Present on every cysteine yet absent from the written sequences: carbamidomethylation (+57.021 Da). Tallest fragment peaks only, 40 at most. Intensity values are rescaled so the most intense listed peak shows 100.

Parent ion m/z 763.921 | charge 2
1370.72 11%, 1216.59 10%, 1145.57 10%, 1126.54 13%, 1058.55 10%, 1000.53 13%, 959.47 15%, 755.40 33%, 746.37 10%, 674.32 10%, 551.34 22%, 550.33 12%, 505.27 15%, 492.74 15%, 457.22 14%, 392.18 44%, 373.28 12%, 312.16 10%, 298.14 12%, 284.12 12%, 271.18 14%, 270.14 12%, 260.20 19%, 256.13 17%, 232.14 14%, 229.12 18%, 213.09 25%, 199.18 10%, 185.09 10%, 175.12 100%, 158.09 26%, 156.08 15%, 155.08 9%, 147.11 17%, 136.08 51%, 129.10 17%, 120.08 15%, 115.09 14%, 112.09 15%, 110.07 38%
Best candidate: RGEALAGEEAAALLR
Posterior probability: 0.90
Chemical formula: C64H111N21O22; Calculated monoisotopic mass: 1525.8213 Da; Intensity explained: 34%; Source protein: Uncharacterized protein (CHLRE_01g009500v5, A0A2K3E5B6); Location: 387-401
Fragment assignments:
1370.72 11% y14, 1216.59 10% unknown, 1145.57 10% unknown, 1126.54 13% b12, 1058.55 10% unknown, 1000.53 13% y10, 959.47 15% unknown, 755.40 33% prec-NH3++, 746.37 10% unknown, 674.32 10% unknown, 551.34 22% unknown, 550.33 12% unknown, 505.27 15% unknown, 492.74 15% b10++, 457.22 14% b9++, 392.18 44% unknown, 373.28 12% unknown, 312.16 10% unknown, 298.14 12% unknown, 284.12 12% unknown, 271.18 14% y2-NH3, 270.14 12% unknown, 260.20 19% unknown, 256.13 17% unknown, 232.14 14% unknown, 229.12 18% unknown, 213.09 25% unknown, 199.18 10% unknown, 185.09 10% unknown, 175.12 100% y1, 158.09 26% y1-NH3, 156.08 15% unknown, 155.08 9% unknown, 147.11 17% unknown, 136.08 51% unknown, 129.10 17% unknown, 120.08 15% unknown, 115.09 14% unknown, 112.09 15% imm R-NH3, 110.07 38% unknown

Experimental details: Sample from Chlamydomonas reinhardtii. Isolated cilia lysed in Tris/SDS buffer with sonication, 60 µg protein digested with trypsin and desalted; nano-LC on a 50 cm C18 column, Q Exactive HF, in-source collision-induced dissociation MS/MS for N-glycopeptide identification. Recorded for this sample: strain: M32; genotype: wild type; material: isolated cilia. Enzyme used for proteolysis: trypsin. Measured on Q Exactive HF (HCD).